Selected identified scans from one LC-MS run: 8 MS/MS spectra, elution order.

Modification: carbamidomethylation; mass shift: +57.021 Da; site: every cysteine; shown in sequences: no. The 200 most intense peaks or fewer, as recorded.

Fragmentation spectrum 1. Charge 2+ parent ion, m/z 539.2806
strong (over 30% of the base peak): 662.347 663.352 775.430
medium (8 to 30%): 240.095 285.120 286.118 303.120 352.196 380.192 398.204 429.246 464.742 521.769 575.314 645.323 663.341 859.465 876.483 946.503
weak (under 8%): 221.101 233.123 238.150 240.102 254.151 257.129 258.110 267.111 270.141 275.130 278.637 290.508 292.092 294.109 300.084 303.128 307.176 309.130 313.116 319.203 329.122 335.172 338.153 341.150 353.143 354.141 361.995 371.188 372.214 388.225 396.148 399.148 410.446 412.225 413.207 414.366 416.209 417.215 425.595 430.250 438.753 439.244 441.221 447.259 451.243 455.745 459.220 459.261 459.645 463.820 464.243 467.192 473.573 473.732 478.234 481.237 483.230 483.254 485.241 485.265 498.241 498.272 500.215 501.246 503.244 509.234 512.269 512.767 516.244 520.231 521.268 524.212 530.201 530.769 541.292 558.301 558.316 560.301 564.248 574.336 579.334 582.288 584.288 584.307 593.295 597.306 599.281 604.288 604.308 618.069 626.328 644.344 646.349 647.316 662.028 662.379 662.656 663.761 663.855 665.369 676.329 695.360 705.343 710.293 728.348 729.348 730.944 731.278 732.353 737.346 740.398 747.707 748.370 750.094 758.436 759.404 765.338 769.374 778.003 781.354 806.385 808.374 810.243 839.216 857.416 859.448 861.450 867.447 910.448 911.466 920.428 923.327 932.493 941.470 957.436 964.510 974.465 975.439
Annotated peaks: 319.203 = y3, 447.259 = y4, 575.314 = y5, 662.347 = y6, 775.430 = y7, 388.225 = y7(2+), 876.483 = y8, 303.128 = b4, 416.209 = b5, 503.244 = b6, 429.246 = y4-H2O, 644.344 = y6-H2O, 645.323 = y6-NH3, 859.465 = y8-NH3, 946.503 = y9-NH3, 285.120 = b4-H2O, 398.204 = b5-H2O, 485.241 = b6-H2O, 530.769 = prec-NH3(2+), 430.250 = y4-H2O M+1
Proposed peptides:
  GGSTISQQTAK 99%
Molecular formula: C43H76N14O18 | Precursor error: +0.4 ppm | Share of listed intensity explained: 36% | Bond coverage: 6 of 10 | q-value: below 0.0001 | Taxon: Caulobacter vibrioides | Order taken from the database: G1-S3, T9-K11

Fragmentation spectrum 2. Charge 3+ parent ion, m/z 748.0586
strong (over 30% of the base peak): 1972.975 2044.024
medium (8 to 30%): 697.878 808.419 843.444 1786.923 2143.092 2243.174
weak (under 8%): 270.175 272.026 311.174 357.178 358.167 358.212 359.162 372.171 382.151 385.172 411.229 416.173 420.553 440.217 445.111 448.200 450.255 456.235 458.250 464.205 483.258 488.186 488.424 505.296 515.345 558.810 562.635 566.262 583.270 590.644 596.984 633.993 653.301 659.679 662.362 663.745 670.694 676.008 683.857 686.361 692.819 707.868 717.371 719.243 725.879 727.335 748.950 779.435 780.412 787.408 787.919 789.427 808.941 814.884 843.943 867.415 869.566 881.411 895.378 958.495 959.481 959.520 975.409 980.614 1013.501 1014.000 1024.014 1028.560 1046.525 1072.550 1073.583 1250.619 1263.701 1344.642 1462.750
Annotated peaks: 515.345 = y4, 358.212 = y6(2+), 662.362 = y12(2+), 697.878 = y13(2+), 843.444 = y16(2+), 1786.923 = y17, 958.495 = y18(2+), 1972.975 = y19, 2044.024 = y20, 2143.092 = y21, 1013.501 = y20-H2O(2+), 357.178 = internal VAGE, 843.943 = y16(2+) M+1, 1014.000 = y20-H2O(2+) M+1
Proposed peptides:
  VVAGETAGYAHAAEISEAAIRR 90%
Molecular formula: C96H156N30O32 | Precursor error: +1.7 ppm | Share of listed intensity explained: 44% | Bond coverage: 10 of 21 | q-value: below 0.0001 | Taxon: Caulobacter vibrioides | Order taken from the database: A7-Y9, H11-S16, E17-A18, A19-R22

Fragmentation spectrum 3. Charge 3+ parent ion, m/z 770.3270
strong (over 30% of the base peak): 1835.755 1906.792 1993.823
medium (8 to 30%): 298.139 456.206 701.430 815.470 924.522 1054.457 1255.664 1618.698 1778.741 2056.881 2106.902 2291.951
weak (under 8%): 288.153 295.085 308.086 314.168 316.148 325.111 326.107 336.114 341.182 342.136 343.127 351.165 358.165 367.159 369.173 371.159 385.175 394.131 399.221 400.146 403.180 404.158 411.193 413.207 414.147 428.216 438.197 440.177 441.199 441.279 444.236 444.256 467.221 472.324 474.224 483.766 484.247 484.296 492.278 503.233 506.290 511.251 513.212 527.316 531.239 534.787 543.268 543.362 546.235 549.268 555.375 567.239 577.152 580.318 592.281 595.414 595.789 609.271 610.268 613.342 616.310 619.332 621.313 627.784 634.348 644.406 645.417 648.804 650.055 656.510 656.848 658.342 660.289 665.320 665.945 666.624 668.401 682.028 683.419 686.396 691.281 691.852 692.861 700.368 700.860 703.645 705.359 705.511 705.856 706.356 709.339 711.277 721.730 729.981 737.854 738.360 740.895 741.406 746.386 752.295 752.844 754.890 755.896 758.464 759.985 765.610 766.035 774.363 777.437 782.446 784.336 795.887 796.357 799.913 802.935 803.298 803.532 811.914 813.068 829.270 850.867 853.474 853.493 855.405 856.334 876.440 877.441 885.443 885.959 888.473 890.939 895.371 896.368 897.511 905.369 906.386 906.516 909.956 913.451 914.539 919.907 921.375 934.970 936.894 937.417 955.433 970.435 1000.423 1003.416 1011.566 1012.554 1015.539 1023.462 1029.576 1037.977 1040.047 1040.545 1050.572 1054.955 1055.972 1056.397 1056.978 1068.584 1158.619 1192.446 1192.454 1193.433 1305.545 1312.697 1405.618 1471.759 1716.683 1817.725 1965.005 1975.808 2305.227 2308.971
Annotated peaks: 609.271 = y5, 895.371 = y8, 1192.454 = y10, 1305.545 = y11, 1618.698 = y14, 1778.741 = y15, 1835.755 = y16, 1906.792 = y17, 1993.823 = y18, 2106.902 = y19, 316.148 = b3, 403.180 = b4, 474.224 = b5, 531.239 = b6, 691.281 = b7, 905.369 = b9, 627.784 = b12(2+), 850.867 = b16(2+), 1817.725 = y16-H2O, 1975.808 = y18-H2O, 298.139 = b3-H2O, 385.175 = b4-H2O, 456.206 = b5-H2O, 784.336 = b15-H2O(2+), 288.153 = a3, 2308.971 = prec, 314.168 = internal DVV
Proposed peptides:
  DSLSAGCDVVLHCNGDMAEMK 90%
Molecular formula: C91H149N27O35S4 | Precursor error: -0.0 ppm | Share of listed intensity explained: 48% | Bond coverage: 12 of 20 | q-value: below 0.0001 | Taxon: Caulobacter vibrioides | Order taken from the database: D1-S2, D8-V9, N14-D16, M17-K21

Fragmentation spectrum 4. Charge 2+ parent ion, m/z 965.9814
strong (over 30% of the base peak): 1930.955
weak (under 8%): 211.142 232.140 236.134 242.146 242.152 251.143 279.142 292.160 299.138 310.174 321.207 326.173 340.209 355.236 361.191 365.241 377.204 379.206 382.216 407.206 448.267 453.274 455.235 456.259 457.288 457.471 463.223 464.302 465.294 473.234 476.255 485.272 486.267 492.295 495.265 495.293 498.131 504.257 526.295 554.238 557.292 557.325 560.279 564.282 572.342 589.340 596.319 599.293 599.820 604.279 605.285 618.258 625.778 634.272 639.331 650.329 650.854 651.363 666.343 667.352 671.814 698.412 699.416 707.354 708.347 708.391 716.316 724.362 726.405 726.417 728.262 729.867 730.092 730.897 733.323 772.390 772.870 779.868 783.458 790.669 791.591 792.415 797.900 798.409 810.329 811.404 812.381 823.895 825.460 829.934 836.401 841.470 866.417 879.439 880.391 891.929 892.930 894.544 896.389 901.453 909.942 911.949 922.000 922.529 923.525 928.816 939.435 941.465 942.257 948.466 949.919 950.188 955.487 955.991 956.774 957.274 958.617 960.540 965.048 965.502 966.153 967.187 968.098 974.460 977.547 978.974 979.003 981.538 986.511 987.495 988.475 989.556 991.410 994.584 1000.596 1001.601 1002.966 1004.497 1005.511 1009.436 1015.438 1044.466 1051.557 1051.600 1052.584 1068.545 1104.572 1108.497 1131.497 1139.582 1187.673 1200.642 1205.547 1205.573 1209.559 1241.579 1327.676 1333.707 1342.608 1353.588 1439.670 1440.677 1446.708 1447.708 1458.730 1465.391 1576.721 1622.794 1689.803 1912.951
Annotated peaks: 310.174 = y2, 473.234 = y3, 604.279 = y4, 733.323 = y5, 880.391 = y6, 1009.436 = y7, 1108.497 = y8, 1205.547 = y9, 1342.608 = y10, 671.814 = y10(2+), 1439.670 = y11, 1576.721 = y12, 1689.803 = y13, 242.152 = b2, 355.236 = b3, 492.295 = b4, 589.340 = b5, 726.405 = b6, 922.529 = b8, 1051.557 = b9, 526.295 = b9(2+), 599.820 = b10(2+), 1327.676 = b11, 1458.730 = b12, 729.867 = b12(2+), 811.404 = b13(2+), 991.410 = y7-H2O, 779.868 = y12-H2O(2+), 836.401 = y13-H2O(2+), 708.391 = b6-H2O, 698.412 = a6, 1930.955 = prec, 605.285 = y4 M+1, 699.416 = a6 M+1, 923.525 = b8 M+1, 1440.677 = y11 M+1
Proposed peptides:
  LQLHPHPVEFEMYYK 99%
Molecular formula: C92H131N21O23S | Precursor error: +1.8 ppm | Share of listed intensity explained: 73% | Bond coverage: 12 of 14 | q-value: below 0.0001 | Taxon: Caulobacter vibrioides | Order taken from the database: L1-Q2, Y14-K15

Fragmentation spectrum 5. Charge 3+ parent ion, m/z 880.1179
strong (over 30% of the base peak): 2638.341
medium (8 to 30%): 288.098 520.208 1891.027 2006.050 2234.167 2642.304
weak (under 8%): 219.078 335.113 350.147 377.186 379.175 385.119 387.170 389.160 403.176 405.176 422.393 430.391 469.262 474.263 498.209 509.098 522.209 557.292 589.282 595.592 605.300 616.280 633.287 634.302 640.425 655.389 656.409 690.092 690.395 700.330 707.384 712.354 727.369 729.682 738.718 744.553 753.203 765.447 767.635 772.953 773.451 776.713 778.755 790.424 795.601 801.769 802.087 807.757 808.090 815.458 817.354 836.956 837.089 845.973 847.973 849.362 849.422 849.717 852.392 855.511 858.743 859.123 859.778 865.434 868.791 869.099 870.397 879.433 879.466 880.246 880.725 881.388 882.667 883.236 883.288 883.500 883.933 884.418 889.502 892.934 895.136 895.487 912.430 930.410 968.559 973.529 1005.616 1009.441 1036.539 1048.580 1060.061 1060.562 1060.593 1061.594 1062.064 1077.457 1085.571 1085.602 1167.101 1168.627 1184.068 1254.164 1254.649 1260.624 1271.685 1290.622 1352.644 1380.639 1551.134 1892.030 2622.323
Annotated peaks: 655.389 = y7, 968.559 = y10, 845.973 = y16(2+), 895.487 = y17(2+), 1891.027 = y18, 2006.050 = y19, 1060.061 = y20(2+), 2234.167 = y21, 1167.101 = y22(2+), 1254.164 = y24(2+), 219.078 = b2, 405.176 = b4, 520.208 = b5, 633.287 = b6, 849.362 = b8, 836.956 = y16-H2O(2+), 288.098 = b3-H2O, 387.170 = b4-H2O, 930.410 = b9-H2O, 1077.457 = b10-H2O, 377.186 = a4, 350.147 = internal PHD, 1060.562 = y20(2+) M+1, 1892.030 = y18 M+1
Proposed peptides:
  MSSVDIDTVM[+15.9949]PHDLINAKPAAAAVR 90%
Molecular formula: C112H188N32O37S2 | Precursor error: +2.4 ppm | Share of listed intensity explained: 30% | Bond coverage: 11 of 24 | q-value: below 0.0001 | Taxon: Caulobacter vibrioides | Order taken from the database: M10-I15, N16-K18, P19-R25

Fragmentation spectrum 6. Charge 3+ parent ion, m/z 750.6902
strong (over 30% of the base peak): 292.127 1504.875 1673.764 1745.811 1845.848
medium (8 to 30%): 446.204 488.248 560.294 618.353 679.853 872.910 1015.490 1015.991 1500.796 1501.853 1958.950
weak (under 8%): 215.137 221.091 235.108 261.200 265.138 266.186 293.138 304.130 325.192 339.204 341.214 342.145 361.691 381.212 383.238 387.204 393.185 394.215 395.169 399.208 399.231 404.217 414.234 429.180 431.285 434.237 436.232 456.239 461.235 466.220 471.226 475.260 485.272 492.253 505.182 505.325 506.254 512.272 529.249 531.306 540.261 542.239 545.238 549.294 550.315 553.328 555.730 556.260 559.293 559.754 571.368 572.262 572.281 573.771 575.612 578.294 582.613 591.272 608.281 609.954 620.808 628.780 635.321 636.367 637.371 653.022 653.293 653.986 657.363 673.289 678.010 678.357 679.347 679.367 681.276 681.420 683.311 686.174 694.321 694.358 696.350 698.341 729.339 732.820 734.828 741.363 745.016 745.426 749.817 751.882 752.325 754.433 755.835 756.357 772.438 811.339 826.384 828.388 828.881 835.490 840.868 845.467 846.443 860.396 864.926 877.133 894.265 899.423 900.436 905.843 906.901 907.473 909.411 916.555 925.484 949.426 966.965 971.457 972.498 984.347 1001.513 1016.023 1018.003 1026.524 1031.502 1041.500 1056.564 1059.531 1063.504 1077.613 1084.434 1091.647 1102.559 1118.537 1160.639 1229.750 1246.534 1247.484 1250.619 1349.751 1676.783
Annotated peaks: 381.212 = y3, 811.339 = y7, 559.754 = y10(2+), 1673.764 = y15, 872.910 = y16(2+), 1845.848 = y17, 1958.950 = y18, 1015.490 = y19(2+), 221.091 = b2, 292.127 = b3, 506.254 = b5, 492.253 = y4-H2O, 673.289 = y12-NH3(2+), 828.388 = y15-H2O(2+), 828.881 = y15-NH3(2+), 971.457 = y18-NH3(2+), 387.204 = b4-H2O, 488.248 = b5-H2O, 559.293 = b6-H2O, 745.016 = prec-NH3(3+), 215.137 = internal LT, 235.108 = internal YA, 556.260 = internal PLTED, 1015.991 = y19(2+) M+1
Proposed peptides:
  GYALTAPLTEDGHIDEGEYAK 90%
Molecular formula: C99H148N24O36 | Precursor error: -0.0 ppm | Share of listed intensity explained: 39% | Bond coverage: 8 of 20 | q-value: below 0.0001 | Taxon: Caulobacter vibrioides | Order taken from the database: G1-Y2, P7-D11, G12-I14, D15-E18, Y19-K21

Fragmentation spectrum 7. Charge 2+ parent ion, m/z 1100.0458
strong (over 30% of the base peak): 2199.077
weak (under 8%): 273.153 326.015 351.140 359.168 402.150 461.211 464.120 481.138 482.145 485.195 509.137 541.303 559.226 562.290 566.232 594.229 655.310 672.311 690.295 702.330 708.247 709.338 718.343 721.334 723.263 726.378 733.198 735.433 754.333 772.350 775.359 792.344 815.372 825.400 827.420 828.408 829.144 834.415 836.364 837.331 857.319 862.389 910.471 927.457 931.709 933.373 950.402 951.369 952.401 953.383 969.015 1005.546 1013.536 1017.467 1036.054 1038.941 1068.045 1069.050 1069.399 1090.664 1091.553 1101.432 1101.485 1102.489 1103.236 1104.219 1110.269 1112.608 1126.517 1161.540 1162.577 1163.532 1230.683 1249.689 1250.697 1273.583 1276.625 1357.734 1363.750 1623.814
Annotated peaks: 655.310 = y5, 1249.689 = y11, 1363.750 = y12, 969.015 = y17(2+), 481.138 = b4, 594.229 = b5, 723.263 = b6, 836.364 = b7, 950.402 = b8, 709.338 = y6-NH3, 772.350 = b7-CH4SO, 933.373 = b8-NH3, 566.232 = a5, 1068.045 = prec-CH4SO(2+), 2199.077 = prec, 482.145 = b4 M+1, 1250.697 = y11 M+1
Proposed peptides:
  DM[+15.9949]AM[+15.9949]LEINPLIVTADDHLR 90%
Molecular formula: C93H155N25O32S2 | Precursor error: +2.7 ppm | Share of listed intensity explained: 57% | Bond coverage: 7 of 18 | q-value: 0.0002 | Taxon: Caulobacter vibrioides | Order taken from the database: D1-M2, A3-M4, P9-A14, D15-R19

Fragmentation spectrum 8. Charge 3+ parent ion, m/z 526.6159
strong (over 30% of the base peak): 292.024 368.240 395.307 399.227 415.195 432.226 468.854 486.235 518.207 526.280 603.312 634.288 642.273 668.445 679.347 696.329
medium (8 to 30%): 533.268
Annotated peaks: 432.226 = y3, 533.268 = y4, 696.329 = y5, 415.195 = y3-NH3, 486.235 = internal DALW
Proposed peptides:
  LVLADALWYTQER 90%
Molecular formula: C73H112N18O21 | Precursor error: +0.6 ppm | Share of listed intensity explained: 27% | Bond coverage: 3 of 12 | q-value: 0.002 | Taxon: Caulobacter vibrioides | Order taken from the database: L1-W8, Q11-R13

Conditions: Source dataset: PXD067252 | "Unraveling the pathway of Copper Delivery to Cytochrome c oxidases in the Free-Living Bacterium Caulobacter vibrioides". The sample was prepared from Caulobacter vibrioides NA1000. Sample details: strain: NA1000; material: whole cells. Protease used: trypsin. Data were collected on timsTOF Pro.